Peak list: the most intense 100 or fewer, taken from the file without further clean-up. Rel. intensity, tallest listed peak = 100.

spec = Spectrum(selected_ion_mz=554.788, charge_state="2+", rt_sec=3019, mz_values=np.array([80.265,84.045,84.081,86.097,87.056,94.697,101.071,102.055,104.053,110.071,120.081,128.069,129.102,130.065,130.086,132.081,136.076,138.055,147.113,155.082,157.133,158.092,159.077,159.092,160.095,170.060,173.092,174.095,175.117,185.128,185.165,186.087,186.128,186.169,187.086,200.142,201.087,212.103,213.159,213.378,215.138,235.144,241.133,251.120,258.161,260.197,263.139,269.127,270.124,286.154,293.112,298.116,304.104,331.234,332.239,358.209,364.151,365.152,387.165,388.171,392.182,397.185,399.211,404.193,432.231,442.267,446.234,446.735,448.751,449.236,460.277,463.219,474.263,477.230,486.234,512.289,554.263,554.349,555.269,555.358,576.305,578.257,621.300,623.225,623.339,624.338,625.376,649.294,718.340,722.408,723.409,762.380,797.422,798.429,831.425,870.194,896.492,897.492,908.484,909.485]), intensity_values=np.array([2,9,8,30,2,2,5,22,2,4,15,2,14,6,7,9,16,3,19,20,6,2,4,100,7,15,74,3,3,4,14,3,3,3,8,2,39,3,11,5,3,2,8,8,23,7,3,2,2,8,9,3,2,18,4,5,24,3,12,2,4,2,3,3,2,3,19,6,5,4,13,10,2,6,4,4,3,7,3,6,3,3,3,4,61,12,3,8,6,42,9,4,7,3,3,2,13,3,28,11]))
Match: AEWVYEAIK
ID confidence: high
Alternative assignments: n/a
Chemical formula: C53H77N11O15
Explained intensity: 72%
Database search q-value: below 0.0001
Residues whose order the peaks leave open: A1-E2
Fragment ions:
- immonium W, 159.09
- a_2, 173.09
- y_5, 623.34
- y_6, 722.41
- b_2, 201.09
- immonium L/I, 86.10
- y_7, 908.48
- int. YEA, 364.15
- int. WV-CO, 258.16
- immonium E, 102.06
- y_1, 147.11
- y_7-NH3^2, 446.23
- y_3, 331.23
- immonium Y, 136.08
- y_1-H2O, 129.10
- y_4, 460.28
- y_5 iso1, 624.34
- b_3, 387.17
- y_7 iso1, 909.49
- int. VYEA, 463.22
- int. YE, 293.11
- y_6 iso1, 723.41
- immonium E-H2O, 84.05
- b_5, 649.29
- int. WV, 286.15
- immonium K-NH3, 84.08
- y_1-NH3, 130.09
- y_2, 260.20
- immonium W iso1, 160.10
- int. AI-CO, 157.13
- int. YEAI, 477.23
- y_7-NH3^2 iso1, 446.74
- int. VYE, 392.18
- b_4, 486.23
- int. AI, 185.13
- y_3 iso1, 332.24
- a_2 iso1, 174.10
- a_5, 621.30
- int. VY, 263.14
- int. EWVY, 578.26
- int. YEA iso1, 365.15
- y_4-H2O, 442.27
- int. VY-CO, 235.14
- b_3 iso1, 388.17

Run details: The specimen is from Maribacter sp. MAR_2009_72. Experimental condition: strain: MAR_2009_72 (DSM 29384); material: cells; medium: HaHa_100V with 0.3 g/L casamino acids; treatment: galactose; dose: 2 g/L; time: harvest at OD600 0.25. The digesting enzyme was trypsin. The measurements used Q Exactive HF as the mass spectrometer and HCD for fragmentation.